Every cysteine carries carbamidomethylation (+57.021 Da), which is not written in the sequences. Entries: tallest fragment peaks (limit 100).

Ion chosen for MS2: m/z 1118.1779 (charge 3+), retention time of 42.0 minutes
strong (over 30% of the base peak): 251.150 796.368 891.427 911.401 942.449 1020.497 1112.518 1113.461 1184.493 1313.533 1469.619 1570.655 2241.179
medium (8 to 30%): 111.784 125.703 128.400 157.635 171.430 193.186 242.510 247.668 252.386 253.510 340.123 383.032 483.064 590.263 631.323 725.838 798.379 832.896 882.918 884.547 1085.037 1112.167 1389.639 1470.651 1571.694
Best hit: LHSHDIKYGSGSGQQSVTGVEASDDANSYWR picked at isotope +1
How sure: 90%
Modified residues: none; Formula: C142H211N43O52; Calculated mass: 3350.5188 Da; Bond coverage: 10 of 30; Protein match: Stromal cell-derived factor 2-like protein 1 (SDF2L1, Q9HCN8); Taxon: Homo sapiens; Observed mass: 3351.512 Da (M+1 peak)
Marked peaks: 796.368 [y6+], 911.401 [y7+], 1113.461 [y9+], 1184.493 [y10+], 1313.533 [y11+], 1469.619 [y13+], 1570.655 [y14+], 251.150 [b2+], 590.263 [b5+], 798.379 [b15++], 891.427 [b17++], 725.838 [b14-NH3++], 832.896 [b16-H2O++], 882.918 [b17-NH3++], 1112.167 [precursor-NH3+++], 340.123 [internal SHD]

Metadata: Origin (species): Homo sapiens. Enzyme: trypsin. For these spectra the fragmentation method was HCD.